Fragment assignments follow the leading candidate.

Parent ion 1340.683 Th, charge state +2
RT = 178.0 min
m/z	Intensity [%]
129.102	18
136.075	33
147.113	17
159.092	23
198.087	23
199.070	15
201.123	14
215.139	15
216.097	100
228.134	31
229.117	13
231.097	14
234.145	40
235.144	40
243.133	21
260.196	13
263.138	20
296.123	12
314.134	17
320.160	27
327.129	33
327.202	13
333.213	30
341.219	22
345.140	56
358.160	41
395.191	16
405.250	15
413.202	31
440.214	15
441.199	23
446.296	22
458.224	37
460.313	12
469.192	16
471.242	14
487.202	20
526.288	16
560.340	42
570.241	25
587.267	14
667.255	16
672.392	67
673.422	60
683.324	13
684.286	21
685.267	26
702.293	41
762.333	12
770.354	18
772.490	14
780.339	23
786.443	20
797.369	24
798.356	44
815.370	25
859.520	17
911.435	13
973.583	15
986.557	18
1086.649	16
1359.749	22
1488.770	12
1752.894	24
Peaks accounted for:
147.113: y1 +K
234.145: y2 +S
333.213: y3 +V
446.296: y4 +L
560.340: y5 +N
673.422: y6 +L
772.490: y7 +V
859.520: y8 +S
1086.649: y10 +LN
1359.749: y13 +GTD
1752.894: y16 +TYE
216.097: b2 +NT
345.140: b3 +E
458.224: b4 +L
587.267: b5 +E
702.293: b6 +D
815.370: b7 +L
129.102: y1-H2O
198.087: b2-H2O
199.070: b2-NH3
327.129: b3-H2O
440.214: b4-H2O
441.199: b4-NH3
570.241: b5-NH3
684.286: b6-H2O
685.267: b6-NH3
797.369: b7-H2O
798.356: b7-NH3
911.435: b8-NH3
201.123: int DL-CO
215.139: int IT
228.134: int LN
229.117: int DL
231.097: int TE
243.133: int EL
327.202: int VLN
341.219: int LNL
358.160: int LED
471.242: int LEDL
487.202: int ELED
136.075: imm Y
Best candidate: NTELEDLITYEGTDLNSVLNLVSK - 99%
Elemental formula: C116H190N28O44 | Monoisotopic mass: 2679.3491 Da | Bond coverage: 17 of 23 | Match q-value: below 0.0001 | Protein: LysR-family transcriptional regulator (leuO, B4F123) | Position in protein: 229-252 | Observed mass: 2679.351 Da | Order taken from the database: N1-T2, T9-E11, G12-D14, L15-N16

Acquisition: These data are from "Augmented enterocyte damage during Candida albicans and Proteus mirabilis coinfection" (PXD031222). The study covers Candida albicans and Proteus mirabilis HI4320. Conditions of this sample: strain: HI4320; medium: KBM cell culture medium; treatment: none (unconditioned medium); time: 5 h. Enzyme: trypsin. Mass spectrometer: Q Exactive HF.